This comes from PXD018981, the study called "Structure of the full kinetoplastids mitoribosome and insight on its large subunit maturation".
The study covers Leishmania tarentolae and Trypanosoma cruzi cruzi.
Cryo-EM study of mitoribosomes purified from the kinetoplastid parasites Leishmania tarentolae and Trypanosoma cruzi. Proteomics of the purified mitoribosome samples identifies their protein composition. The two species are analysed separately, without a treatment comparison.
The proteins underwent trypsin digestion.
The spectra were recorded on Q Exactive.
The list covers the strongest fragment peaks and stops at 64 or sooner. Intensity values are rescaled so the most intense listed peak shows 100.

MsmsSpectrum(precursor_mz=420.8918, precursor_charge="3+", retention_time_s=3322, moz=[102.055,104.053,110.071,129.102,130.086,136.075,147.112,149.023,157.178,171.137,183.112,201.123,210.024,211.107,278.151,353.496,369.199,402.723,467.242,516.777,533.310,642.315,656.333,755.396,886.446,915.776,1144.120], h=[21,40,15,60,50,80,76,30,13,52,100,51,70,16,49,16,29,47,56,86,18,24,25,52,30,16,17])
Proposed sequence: EVVERDAALMK, 99%
Formula: C53H93N15O18S
Mass error: -0.6 ppm
Bond coverage: 6 of 10
Precursor neutral mass: 1259.654 Da
Marked peaks:
  102.06 a1+
  104.05 immonium M
  129.10 y1-H2O+
  130.09 y1-NH3+
  147.11 y1+
  201.12 a2+
  211.11 b2-H2O+
  278.15 y2+
  402.72 y7++
  467.24 y8++
  516.78 y9++
  533.31 y5+